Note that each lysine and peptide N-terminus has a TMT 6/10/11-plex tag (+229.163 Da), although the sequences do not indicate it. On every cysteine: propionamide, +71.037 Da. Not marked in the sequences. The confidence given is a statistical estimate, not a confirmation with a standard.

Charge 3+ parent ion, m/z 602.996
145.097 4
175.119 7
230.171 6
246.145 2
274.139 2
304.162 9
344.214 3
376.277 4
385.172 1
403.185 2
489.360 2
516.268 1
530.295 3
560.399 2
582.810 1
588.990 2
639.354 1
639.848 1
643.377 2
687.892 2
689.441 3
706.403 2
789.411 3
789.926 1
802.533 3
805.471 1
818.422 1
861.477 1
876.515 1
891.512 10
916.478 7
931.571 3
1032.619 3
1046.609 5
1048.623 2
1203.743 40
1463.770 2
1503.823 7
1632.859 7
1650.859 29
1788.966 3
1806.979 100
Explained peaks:
175.12: y1
304.16: y2
891.51: y5
582.81: y8^2+
639.35: y9^2+
1463.77: y10
344.21: b1
530.30: b2
643.38: b3
916.48: b6
687.89: b8^2+
1503.82: b9
1632.86: b10
1806.98: parent
230.17: cleaved tag
Leading candidate: NWLSADTKEER
P(correct): 0.99
Mods: only the fixed ones
Molecular formula: C73[13C]8H129N19[15N]2O25
Theoretical neutral mass: 1805.9678 Da
Matched intensity: 57%
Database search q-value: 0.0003
From protein: Anillin (Anln, Q8K298)
Residues: 1082-1092
Neutral mass: 1805.966 Da
Residues the ladder does not order: S4-D6, T7-K8

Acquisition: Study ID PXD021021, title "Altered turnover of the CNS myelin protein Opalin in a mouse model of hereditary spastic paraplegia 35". Species sampled: Mus musculus. Sample details: material: brain myelin; mixed conditions: wild type and FA2H knockout at 6, 13 and 17 months. Protein cleavage by trypsin. Data acquired on LTQ Orbitrap Velos. Multiply charged fragments may be listed at their singly charged m/z, since the data were charge-deconvoluted.